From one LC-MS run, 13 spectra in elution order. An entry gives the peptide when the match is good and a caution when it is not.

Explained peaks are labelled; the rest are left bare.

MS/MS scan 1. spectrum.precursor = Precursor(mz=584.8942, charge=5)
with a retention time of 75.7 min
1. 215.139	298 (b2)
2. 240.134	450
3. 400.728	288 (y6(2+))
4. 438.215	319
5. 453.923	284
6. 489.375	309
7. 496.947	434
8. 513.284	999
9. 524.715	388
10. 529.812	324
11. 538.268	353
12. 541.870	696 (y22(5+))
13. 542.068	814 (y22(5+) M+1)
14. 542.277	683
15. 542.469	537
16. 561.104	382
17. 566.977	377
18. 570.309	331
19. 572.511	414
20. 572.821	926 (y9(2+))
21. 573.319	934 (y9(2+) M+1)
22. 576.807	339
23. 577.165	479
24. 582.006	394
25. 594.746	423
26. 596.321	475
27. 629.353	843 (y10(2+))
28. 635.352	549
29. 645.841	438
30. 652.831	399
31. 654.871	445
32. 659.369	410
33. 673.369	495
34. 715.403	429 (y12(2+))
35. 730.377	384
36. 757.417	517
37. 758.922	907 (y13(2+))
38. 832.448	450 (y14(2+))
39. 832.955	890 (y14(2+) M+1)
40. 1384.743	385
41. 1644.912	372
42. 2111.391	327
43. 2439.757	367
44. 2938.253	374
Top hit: LTPHEKQC(+57.02)MMFSATLSKEIRPVC(+57.02)R picked at isotope +1 80%; or LTPHEKQ(+0.98)C(+57.02)MMFSATLSKEIRPVC(+57.02)R 10%
The extra dalton could be deamidation or an isotope peak.
Source protein: ATP-dependent RNA helicase DDX39A (Ddx39a, Q8VDW0)

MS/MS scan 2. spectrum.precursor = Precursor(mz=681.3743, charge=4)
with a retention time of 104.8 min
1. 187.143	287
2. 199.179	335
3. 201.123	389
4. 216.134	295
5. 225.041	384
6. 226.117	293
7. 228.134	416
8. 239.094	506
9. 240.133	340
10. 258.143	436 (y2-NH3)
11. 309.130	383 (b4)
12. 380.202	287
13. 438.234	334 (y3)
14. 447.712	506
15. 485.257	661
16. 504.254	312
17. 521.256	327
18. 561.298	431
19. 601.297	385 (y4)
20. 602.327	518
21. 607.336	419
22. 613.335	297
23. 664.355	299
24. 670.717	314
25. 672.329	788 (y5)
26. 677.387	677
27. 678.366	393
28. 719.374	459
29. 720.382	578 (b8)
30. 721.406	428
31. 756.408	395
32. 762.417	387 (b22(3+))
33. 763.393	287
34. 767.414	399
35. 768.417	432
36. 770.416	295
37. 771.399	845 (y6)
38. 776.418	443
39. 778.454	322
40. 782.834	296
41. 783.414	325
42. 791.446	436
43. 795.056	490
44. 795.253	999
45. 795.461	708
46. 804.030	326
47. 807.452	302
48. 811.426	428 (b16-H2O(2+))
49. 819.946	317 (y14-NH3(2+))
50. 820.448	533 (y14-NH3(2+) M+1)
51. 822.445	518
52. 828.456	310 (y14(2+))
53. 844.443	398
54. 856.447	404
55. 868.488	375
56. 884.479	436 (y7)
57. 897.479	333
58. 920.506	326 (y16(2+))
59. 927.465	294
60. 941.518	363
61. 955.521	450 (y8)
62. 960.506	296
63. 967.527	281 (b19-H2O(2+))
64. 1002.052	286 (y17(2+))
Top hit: GGGHVAQIYAIRQ(+0.98)SISKALVAYYQK 50%; or GGGHVAQIYAIRQSISKALVAYYQK picked at isotope +1 20%
The extra dalton could be deamidation or an isotope peak.

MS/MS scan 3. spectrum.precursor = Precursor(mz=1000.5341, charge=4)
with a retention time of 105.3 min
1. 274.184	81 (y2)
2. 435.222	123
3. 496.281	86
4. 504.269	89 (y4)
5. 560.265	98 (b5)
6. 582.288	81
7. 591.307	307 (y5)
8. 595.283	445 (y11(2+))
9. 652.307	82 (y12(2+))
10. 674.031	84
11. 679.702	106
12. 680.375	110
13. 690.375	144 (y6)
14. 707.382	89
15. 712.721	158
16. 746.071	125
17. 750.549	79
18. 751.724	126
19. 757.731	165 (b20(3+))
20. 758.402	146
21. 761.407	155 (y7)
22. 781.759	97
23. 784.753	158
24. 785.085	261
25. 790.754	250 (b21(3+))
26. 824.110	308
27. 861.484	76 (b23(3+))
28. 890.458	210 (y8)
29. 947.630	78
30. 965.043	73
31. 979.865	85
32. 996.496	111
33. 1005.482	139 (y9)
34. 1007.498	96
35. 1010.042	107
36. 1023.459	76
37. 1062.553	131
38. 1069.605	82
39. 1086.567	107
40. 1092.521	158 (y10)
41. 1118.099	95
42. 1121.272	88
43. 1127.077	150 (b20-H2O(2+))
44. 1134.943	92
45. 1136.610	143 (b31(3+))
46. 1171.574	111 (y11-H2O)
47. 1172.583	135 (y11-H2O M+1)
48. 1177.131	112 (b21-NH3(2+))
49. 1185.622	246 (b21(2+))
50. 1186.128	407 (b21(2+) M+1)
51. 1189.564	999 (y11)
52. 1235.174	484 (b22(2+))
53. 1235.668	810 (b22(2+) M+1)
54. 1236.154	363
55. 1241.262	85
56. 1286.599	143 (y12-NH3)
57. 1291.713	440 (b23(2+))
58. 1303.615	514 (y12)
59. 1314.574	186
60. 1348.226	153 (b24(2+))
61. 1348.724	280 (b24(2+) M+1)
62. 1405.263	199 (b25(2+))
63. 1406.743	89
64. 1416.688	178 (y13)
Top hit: FSPEVPGQKILHHRSDVLETVVLINPSDEAVSTEVR picked at isotope +1 90%
Bond coverage: 15 of 35; Source protein: Microtubule-associated protein 1B (Map1b, P14873)

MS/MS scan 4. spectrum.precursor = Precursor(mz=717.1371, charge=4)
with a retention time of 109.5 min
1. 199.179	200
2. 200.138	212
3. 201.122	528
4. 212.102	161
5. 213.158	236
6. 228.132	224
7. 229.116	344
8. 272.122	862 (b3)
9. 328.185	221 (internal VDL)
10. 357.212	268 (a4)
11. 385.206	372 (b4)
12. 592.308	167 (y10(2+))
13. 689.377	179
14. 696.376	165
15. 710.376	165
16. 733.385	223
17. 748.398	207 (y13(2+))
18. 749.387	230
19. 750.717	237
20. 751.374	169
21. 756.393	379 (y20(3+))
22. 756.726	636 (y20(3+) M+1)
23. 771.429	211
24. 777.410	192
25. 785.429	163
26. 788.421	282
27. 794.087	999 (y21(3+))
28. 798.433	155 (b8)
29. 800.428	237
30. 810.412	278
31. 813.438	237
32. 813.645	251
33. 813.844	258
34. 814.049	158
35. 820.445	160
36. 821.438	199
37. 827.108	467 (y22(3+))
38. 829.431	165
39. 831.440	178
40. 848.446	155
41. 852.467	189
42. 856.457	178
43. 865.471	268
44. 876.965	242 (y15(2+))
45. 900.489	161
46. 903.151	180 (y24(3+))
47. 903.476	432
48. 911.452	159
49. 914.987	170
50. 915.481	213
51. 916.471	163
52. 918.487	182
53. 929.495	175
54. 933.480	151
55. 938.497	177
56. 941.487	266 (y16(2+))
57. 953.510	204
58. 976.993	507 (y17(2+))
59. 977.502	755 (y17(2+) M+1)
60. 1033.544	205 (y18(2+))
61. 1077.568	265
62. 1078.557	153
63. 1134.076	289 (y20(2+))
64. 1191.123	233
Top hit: GVDLVLNSLAEEKLQASVRC(+57.02)LAQHGR picked at isotope +2 90%
Bond coverage: 11 of 25; Source protein: Fatty acid synthase (Fasn, P19096)

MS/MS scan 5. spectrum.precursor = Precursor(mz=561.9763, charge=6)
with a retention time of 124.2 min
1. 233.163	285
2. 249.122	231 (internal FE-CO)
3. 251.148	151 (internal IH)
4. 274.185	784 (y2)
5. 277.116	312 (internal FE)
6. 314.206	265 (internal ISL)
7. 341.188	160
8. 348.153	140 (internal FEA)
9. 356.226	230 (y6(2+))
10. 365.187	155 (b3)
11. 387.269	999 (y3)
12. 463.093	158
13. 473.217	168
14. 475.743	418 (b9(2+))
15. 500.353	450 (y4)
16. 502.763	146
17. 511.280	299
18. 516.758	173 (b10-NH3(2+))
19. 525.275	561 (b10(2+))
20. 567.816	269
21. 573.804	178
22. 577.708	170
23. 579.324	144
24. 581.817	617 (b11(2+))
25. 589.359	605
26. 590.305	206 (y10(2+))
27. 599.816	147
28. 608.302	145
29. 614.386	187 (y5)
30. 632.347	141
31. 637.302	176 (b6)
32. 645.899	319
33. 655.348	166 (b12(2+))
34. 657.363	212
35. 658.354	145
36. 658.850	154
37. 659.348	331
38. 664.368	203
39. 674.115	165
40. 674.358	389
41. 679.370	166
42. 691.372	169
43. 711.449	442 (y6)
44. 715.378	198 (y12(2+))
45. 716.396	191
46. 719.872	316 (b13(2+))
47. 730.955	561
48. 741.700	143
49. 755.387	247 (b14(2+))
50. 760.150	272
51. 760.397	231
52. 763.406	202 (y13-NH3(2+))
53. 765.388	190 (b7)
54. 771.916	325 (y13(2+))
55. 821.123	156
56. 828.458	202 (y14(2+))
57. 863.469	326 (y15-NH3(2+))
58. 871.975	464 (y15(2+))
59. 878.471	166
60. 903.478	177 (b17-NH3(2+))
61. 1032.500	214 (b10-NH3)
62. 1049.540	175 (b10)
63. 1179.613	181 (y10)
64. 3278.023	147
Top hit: VQHSNAKNAVLFEAISLIIHHDSEPNLLVR picked at isotope +2 99%
Bond coverage: 19 of 29; Source protein: AP-2 complex subunit alpha-2 (Ap2a2, P17427)

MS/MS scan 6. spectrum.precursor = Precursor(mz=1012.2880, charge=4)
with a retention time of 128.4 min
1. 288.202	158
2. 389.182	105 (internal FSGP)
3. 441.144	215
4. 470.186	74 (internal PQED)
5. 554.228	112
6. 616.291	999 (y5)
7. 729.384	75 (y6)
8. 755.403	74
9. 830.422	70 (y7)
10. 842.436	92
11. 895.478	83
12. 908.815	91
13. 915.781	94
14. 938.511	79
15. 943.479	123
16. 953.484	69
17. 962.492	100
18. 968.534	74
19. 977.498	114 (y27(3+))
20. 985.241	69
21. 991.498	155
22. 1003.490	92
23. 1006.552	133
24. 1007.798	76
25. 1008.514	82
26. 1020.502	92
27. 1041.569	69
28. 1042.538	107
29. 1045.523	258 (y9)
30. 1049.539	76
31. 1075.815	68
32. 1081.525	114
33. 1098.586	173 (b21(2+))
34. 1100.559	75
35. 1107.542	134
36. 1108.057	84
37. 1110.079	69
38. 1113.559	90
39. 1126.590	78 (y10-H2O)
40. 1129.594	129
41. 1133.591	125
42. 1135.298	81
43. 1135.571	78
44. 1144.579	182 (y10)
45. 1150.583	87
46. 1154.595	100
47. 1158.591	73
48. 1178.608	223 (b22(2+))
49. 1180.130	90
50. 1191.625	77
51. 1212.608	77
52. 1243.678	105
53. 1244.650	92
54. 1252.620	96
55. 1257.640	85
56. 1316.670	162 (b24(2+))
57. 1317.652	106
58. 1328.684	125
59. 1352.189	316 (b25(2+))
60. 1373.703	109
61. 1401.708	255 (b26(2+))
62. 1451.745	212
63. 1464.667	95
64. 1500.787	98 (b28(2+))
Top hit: VYAILTHGIFSGPAISRINNAC(+57.02)FEAVVVTNTIPQEDK picked at isotope +1 90%
Bond coverage: 11 of 36

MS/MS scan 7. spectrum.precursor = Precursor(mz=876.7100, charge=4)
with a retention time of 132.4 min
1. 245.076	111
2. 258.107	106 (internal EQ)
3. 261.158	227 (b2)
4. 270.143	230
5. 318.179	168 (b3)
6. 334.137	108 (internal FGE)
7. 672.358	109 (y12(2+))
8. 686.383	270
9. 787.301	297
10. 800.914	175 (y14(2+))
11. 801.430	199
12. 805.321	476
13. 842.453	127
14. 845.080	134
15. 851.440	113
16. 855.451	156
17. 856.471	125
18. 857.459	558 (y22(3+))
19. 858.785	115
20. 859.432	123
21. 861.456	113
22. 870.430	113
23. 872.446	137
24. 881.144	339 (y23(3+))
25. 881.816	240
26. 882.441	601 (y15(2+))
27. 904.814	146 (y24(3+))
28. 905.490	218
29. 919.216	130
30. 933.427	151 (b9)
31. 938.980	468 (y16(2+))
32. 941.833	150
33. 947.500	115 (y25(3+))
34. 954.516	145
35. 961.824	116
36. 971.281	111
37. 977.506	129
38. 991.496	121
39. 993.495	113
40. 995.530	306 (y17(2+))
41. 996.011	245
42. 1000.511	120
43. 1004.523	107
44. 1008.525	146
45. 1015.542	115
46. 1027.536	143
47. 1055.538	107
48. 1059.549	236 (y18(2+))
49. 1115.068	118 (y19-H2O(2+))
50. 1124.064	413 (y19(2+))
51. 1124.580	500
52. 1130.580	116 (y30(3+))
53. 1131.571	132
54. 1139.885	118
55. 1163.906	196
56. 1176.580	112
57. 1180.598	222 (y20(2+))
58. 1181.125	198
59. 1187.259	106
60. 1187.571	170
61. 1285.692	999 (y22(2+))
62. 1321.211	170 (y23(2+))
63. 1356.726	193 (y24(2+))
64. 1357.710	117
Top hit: IFGESEQAAPLIEQLIYEQATKEC(+57.02)RAAIAPR picked at isotope +1 90%
Bond coverage: 15 of 30; Source protein: human endogenous retrovirus K endopeptidase (gag, Q61213)

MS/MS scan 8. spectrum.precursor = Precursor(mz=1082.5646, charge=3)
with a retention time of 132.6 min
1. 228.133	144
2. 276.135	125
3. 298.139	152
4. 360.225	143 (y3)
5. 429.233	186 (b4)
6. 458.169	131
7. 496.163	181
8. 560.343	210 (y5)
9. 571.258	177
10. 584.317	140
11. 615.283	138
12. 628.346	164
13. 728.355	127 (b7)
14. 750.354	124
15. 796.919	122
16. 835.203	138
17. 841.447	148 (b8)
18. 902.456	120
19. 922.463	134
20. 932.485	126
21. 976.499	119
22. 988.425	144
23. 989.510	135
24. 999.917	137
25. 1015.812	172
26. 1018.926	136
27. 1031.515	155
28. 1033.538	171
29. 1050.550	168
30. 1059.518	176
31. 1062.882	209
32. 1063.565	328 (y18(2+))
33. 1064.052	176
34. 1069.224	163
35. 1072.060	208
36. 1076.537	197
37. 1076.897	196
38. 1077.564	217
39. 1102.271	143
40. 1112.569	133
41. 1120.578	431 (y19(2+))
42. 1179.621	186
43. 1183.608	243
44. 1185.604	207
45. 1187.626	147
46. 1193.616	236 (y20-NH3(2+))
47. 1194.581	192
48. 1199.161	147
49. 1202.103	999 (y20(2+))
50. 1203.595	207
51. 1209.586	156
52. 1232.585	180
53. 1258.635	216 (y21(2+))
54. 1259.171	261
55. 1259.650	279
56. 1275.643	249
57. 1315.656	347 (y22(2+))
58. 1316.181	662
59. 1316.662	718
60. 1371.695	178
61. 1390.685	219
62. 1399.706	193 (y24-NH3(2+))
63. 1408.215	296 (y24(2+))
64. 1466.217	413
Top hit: LSLDGQNIYNAC(+57.02)C(+57.02)TLRIDFSKLTSLNVK picked at isotope +2 90%
Bond coverage: 8 of 27; Source protein: Polypyrimidine tract-binding protein 1 (Ptbp1, P17225)

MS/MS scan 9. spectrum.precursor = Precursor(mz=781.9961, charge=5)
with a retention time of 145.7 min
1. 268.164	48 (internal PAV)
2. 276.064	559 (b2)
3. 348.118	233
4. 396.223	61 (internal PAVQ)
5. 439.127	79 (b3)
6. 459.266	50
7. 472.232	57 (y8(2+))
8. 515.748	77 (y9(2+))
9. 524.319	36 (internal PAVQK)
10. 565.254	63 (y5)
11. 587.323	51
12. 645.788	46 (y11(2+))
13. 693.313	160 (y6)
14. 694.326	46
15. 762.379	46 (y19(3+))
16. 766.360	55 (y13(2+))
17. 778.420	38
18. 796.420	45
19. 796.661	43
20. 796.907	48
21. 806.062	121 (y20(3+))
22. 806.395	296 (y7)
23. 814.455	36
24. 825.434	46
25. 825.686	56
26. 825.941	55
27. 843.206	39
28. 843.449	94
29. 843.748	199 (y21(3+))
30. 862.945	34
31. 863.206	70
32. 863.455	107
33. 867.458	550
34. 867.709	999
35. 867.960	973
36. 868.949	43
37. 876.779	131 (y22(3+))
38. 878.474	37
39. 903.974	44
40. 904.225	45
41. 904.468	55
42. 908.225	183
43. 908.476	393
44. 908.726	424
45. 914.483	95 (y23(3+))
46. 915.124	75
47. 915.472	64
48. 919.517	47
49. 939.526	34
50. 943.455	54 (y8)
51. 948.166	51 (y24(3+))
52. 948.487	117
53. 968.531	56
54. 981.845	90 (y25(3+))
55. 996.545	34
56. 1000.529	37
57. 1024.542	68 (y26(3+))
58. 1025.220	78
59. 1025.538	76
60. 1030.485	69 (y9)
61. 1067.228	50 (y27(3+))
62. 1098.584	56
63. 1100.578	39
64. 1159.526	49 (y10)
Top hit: DC(+57.02)YPAVQKTTLVIMERLQQVLQMESHIQSTSDR picked at isotope +1 95%
Bond coverage: 19 of 32; Source protein: Importin subunit beta-1 (Kpnb1, P70168)

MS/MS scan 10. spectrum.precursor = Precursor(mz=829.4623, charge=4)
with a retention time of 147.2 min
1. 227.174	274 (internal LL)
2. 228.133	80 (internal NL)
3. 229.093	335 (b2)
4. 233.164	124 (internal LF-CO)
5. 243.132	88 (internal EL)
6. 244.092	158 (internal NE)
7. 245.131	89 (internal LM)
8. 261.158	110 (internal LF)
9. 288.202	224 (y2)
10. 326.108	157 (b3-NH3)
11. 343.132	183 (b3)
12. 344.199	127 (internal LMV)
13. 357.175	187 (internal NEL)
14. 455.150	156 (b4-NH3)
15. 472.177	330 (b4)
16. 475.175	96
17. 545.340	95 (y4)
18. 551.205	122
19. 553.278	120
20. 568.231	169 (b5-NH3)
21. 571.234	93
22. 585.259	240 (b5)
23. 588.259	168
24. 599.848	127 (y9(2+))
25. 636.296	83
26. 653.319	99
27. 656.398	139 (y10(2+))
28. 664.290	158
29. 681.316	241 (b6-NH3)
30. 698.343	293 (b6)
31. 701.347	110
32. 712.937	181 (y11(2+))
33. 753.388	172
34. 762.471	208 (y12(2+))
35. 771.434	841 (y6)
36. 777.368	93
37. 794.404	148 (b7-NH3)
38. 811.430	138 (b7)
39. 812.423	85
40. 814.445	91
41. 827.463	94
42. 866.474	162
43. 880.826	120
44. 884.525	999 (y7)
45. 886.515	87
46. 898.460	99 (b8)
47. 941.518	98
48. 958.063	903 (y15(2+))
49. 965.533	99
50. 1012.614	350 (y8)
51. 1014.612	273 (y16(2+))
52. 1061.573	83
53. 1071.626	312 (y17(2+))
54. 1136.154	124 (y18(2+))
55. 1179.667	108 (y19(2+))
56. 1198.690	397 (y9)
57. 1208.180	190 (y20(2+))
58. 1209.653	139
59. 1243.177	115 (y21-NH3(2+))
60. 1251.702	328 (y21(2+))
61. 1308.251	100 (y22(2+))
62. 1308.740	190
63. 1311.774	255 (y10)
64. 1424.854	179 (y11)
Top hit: NNNELLLSGSENLFLMVILWKIPEKELR picked at isotope +2 99%
Bond coverage: 21 of 27; Source protein: Ribosomal L1 domain-containing protein 1 (Rsl1d1, Q8BVY0)

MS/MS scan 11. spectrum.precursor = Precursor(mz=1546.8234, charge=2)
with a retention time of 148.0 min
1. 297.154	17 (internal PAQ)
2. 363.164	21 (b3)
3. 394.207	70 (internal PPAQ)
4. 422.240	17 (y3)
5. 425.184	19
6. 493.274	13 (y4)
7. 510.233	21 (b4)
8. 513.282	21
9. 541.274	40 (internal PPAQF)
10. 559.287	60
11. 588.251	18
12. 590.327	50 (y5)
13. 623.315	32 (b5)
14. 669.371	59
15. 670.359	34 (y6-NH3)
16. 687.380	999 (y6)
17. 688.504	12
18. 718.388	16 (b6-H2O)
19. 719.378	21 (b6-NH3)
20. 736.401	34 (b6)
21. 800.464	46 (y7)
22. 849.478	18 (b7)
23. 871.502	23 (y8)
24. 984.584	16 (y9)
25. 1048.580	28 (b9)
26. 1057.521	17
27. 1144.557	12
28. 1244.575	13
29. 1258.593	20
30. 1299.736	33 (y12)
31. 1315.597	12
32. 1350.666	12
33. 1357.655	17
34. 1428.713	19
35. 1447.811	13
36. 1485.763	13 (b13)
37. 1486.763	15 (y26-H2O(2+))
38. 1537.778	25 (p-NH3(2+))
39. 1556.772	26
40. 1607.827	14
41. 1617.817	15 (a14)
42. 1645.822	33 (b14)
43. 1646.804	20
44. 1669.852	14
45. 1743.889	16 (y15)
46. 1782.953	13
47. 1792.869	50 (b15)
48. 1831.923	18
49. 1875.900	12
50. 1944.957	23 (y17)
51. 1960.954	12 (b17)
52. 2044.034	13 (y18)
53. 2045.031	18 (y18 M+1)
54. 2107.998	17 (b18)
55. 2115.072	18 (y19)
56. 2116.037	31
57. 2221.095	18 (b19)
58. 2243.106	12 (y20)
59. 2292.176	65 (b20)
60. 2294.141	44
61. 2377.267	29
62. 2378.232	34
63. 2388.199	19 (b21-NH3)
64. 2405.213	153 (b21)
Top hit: TNFFLLLQAVNSHC(+57.02)FPAFLAIPPAQFK picked at isotope +1 99%
Bond coverage: 20 of 26; Source protein: Exportin-1 (Xpo1, Q6P5F9)

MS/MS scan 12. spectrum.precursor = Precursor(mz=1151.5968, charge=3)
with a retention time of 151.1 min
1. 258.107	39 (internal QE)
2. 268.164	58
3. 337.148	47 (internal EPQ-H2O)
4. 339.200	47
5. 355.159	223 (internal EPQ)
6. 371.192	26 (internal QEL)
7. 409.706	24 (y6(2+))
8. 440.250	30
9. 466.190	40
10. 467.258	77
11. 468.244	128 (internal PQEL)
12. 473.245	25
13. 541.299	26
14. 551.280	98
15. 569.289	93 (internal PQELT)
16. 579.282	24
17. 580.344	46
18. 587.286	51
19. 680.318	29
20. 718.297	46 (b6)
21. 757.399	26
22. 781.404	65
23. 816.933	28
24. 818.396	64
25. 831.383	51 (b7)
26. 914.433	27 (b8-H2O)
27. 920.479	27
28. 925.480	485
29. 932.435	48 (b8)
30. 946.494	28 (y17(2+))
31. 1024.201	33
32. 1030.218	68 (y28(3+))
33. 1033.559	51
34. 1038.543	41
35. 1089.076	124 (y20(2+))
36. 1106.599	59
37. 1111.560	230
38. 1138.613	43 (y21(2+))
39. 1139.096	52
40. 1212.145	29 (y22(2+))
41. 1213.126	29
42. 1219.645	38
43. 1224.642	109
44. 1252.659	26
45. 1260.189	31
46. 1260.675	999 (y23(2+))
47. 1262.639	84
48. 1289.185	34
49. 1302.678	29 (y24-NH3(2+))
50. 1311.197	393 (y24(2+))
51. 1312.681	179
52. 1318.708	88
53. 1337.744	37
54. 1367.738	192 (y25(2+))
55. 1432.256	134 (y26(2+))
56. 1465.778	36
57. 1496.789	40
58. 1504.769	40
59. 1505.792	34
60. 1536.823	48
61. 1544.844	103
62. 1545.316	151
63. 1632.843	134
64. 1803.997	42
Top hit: AYEPQELTPFVTAISSALVIAAVFDRNVNC(+57.02)R picked at isotope +1 90%
Bond coverage: 10 of 30; Source protein: Tubulin-specific chaperone D (Tbcd, Q8BYA0)

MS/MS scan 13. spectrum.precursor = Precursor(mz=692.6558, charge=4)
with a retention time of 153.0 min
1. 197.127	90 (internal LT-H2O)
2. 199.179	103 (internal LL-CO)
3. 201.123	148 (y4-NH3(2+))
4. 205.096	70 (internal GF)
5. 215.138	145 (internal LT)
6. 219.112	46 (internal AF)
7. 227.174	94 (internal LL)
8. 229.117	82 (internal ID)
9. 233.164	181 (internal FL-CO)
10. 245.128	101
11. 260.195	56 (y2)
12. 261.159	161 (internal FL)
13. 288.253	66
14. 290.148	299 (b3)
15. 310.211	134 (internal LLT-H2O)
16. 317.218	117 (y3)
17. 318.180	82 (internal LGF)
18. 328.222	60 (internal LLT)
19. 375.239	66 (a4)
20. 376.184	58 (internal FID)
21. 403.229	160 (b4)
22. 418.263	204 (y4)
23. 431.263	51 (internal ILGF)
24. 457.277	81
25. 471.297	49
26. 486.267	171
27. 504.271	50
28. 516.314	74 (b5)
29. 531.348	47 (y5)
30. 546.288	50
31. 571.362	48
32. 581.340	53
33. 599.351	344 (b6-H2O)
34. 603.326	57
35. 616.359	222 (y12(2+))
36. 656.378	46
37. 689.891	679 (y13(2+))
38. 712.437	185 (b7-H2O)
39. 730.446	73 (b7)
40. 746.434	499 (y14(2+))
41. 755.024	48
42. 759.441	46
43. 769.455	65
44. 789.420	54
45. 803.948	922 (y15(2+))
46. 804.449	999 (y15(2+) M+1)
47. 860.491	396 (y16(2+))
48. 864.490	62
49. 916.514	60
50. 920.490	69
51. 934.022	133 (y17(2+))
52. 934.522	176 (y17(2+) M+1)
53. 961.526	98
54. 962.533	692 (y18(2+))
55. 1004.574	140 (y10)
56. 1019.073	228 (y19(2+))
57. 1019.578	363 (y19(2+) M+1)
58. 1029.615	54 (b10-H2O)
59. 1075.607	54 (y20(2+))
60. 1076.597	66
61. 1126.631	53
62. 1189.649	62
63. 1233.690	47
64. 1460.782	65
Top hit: AAFLLTILGFIDIFARPTAGFITGLK picked at isotope +1 99%
Bond coverage: 17 of 25; Source protein: Monocarboxylate transporter 4 (Slc16a3, P57787)

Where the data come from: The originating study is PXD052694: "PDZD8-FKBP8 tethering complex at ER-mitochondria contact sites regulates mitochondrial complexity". The sample was obtained from Mus musculus. Sample conditions: strain: Neuro2a; material: cells; genotype: Pdzd8-V5-TurboID knock-in; treatment: biotin; dose: 50 µM; time: 30 min; medium: DMEM complete; extract: streptavidin-enriched biotinylated peptides. Digestion protease: trypsin. Spectrometer: Q Exactive.